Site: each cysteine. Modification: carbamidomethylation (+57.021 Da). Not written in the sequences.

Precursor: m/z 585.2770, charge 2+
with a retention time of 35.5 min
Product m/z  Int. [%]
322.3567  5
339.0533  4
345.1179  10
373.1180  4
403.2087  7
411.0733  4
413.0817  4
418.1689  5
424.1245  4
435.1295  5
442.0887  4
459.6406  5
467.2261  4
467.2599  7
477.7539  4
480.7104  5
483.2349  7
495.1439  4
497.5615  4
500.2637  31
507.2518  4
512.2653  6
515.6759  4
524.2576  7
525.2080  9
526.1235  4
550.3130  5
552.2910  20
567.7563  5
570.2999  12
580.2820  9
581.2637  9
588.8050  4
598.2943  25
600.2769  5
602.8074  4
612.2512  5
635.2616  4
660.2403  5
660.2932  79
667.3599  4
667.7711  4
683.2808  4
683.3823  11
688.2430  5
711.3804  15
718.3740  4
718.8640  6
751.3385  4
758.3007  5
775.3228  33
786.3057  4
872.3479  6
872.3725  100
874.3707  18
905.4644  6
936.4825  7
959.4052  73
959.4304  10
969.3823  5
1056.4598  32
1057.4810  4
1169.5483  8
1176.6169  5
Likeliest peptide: LPSPDCPMPR
Conf.: very high, 99%
Elemental formula: C49H80N14O15S2
Error: +2.2 ppm
Cleavages seen: 7 of 9
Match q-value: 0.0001
Measured neutral mass: 1168.539 Da
Order taken from the database: M8-R10
Fragment matches: 403.2087 is y3 | 500.2637 is y4 | 660.2932 is y5 | 775.3228 is y6 | 872.3725 is y7 | 959.4052 is y8 | 1056.4598 is y9 | 483.2349 is y4-NH3 | 758.3007 is y6-NH3 | 1169.5483 is parent | 373.1180 is internal PDC

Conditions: The digesting enzyme was trypsin. The peptides were measured on timsTOF Pro.